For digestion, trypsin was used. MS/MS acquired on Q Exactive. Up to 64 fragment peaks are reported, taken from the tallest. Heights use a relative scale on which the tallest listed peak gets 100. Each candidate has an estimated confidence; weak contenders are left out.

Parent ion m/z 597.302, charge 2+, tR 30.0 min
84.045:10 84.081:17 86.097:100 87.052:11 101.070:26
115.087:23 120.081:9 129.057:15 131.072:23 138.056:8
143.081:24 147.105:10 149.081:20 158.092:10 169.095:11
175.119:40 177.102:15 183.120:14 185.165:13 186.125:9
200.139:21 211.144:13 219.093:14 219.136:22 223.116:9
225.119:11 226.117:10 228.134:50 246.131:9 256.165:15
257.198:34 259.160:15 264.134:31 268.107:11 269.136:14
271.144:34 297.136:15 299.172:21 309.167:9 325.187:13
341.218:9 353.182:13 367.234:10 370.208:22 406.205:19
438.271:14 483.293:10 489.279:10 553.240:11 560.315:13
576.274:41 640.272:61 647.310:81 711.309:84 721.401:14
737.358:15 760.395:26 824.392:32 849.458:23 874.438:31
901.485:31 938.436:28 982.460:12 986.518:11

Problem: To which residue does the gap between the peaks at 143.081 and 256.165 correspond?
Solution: Spacing 113.084 -> leucine or isoleucine (L/I), residue mass 113.084.

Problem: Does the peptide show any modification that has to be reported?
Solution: Yes; oxidation on M8.

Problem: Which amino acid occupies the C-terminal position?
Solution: It is arginine (R).

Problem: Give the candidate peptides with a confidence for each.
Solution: AALNLASM(ox)GSSR (prob. 99%)

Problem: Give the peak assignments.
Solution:
86.10 → imm L/I
711.31 → y7
647.31 → y7-CH4SO
640.27 → y6
576.27 → y6-CH4SO
175.12 → y1
824.39 → y8
874.44 → y9-CH4SO
938.44 → y9
760.40 → y8-CH4SO
143.08 → b2
115.09 → a2
370.21 → b4
299.17 → int ALN
406.21 → y4
256.17 → b3
353.18 → b4-NH3
553.24 → y5
158.09 → y1-NH3
483.29 → b5
341.22 → int LNL

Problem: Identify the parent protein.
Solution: Myb-like domain-containing protein (LOC112273491, A0A2K1IUS1, Physcomitrium patens), residues 406 to 417.

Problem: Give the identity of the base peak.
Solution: Ion: imm L/I. m/z: 86.097. Corresponds to the immonium ion of leucine or isoleucine.